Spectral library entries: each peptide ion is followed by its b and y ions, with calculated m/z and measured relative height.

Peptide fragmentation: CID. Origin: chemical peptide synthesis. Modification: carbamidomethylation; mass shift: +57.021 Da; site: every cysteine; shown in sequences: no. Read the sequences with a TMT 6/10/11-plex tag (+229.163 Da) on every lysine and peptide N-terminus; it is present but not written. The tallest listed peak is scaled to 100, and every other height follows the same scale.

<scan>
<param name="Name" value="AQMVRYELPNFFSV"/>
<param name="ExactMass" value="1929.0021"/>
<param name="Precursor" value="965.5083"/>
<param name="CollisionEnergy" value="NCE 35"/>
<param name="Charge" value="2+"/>
<mz_array>863.45 789.92 716.38 1220.67 1107.58 906.97 710.35 554.29 610.84 659.37 815.48 823.43 429.27 560.31 1271.64 1431.76 1578.83 1370.71 1501.75 1629.81 978.54 301.21 499.26</mz_array>
<intensity_array>100 94 67 65 41 26 18 15 14 14 12 7 6 6 6 6 5 4 4 4 3 2 1</intensity_array>
<label>"b12 2+" "b11 2+" "b10 2+" "b8" "b7" "b13 2+" "y6" "b7 2+" "b8 2+" "b4" "b5" "y7" "b2" "b3" "y10" "b10" "b11" "y11" "y12" "y13" "b6" "b1" "y4"</label>
</scan>

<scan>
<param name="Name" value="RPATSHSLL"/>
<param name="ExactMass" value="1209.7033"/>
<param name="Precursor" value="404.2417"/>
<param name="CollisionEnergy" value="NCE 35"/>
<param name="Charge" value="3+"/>
<mz_array>483.32 540.31 440.25 469.28 245.19 371.72 132.10 386.27 332.22</mz_array>
<intensity_array>100 42 38 13 9 4 3 2 1</intensity_array>
<label>"b2" "b8 2+" "b6 2+" "y4" "y2" "b5 2+" "y1" "b1" "y3"</label>
</scan>

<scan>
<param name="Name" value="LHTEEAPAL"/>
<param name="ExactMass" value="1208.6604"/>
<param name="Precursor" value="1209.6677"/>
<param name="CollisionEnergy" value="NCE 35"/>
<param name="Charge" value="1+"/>
<mz_array>910.48 839.45 1078.57 710.40 867.42 480.31 581.36 1007.54</mz_array>
<intensity_array>100 56 16 13 7 5 4 4</intensity_array>
<label>"b6" "b5" "b8" "b4" "y8" "b2" "b3" "b7"</label>
</scan>

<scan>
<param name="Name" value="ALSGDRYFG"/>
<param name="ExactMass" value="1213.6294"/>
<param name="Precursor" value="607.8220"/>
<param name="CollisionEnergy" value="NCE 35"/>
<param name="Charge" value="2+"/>
<mz_array>542.27 673.37 415.24 570.31 801.35 914.44 301.21 414.29 496.77 501.32 401.18 558.34 714.32 386.17 223.11 457.72 657.30 829.47</mz_array>
<intensity_array>100 83 64 36 23 22 19 18 16 14 12 10 9 5 3 3 2 2</intensity_array>
<label>"y4" "b5" "b6 2+" "b8 2+" "y7" "y8" "b1" "b2" "b7 2+" "b3" "y7 2+" "b4" "y6" "y3" "y2" "y8 2+" "y5" "b6"</label>
</scan>

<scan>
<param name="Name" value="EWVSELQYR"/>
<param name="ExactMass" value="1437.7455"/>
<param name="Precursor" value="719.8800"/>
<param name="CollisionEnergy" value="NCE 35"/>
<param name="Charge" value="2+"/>
<mz_array>860.44 579.32 1080.55 795.40 545.29 644.36 359.21 1101.58 894.47 973.52 731.39 1264.64 708.37 338.18 466.24</mz_array>
<intensity_array>100 82 76 57 56 52 51 49 48 38 18 15 7 5 5</intensity_array>
<label>"b5" "y4" "y8" "y6" "b2" "b3" "b1" "b7" "y7" "b6" "b4" "b8" "y5" "y2" "y3"</label>
</scan>